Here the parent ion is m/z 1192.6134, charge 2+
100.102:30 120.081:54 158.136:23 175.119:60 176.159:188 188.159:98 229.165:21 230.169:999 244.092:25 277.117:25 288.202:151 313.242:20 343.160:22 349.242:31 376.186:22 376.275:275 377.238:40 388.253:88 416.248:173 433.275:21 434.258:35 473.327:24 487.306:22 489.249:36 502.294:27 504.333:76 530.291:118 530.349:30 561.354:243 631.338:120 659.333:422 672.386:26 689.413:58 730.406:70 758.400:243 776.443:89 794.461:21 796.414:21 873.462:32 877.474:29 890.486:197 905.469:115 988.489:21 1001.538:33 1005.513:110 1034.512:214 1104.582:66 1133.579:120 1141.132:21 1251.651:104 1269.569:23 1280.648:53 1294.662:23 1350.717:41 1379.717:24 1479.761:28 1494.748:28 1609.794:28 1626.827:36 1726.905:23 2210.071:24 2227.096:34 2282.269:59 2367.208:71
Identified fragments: y(1) (376.275), y(2) (504.333), y(3) (561.354), y(4) (689.413), y(5) (776.443), y(6) (890.486), y(7) (1005.513), y(8) (1104.582), y(9) (1251.651), y(10) (1350.717), y(11) (1479.761), y(12) (1626.827), b(1) (416.248), b(2) (530.291), b(3) (659.333), b(4) (758.400), b(5) (905.469), b(6) (1034.512), b(7) (1133.579), b(8) (1280.648), b(9) (1379.717), b(10) (1494.748), y(2)-NH3 (487.306), y(4)-NH3 (672.386), y(6)-NH3 (873.462), y(7)-NH3 (988.489), y(12)-NH3 (1609.794), a(1) (388.253), a(2) (502.294), a(3) (631.338), a(4) (730.406), a(5) (877.474), int(NE) (244.092), int(FE) (277.117), int(NEV) (343.160), int(EVF) (376.186), F immonium (120.081), intact tag (230.169)
Rank 1: (+229.16)-WNEVFEVFVDNSQGQK(+229.16) (99%)
Chemical formula: C103[13C]8H164N24[15N]2O32
Monoisotopic mass: 2383.2214 Da
Share of listed intensity explained: 79%
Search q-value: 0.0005
Source protein: Uncharacterized protein (NEMVEDRAFT_v1g247335, A7STM9)
Taxon: Nematostella vectensis
Measured neutral mass: 2383.212 Da

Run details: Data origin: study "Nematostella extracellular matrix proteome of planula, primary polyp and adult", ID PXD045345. Derived from Nematostella vectensis. Conditions of this sample: material: decellularized mesoglea (extracellular matrix). The peptides come from proteins digested with trypsin. The data come from Q Exactive.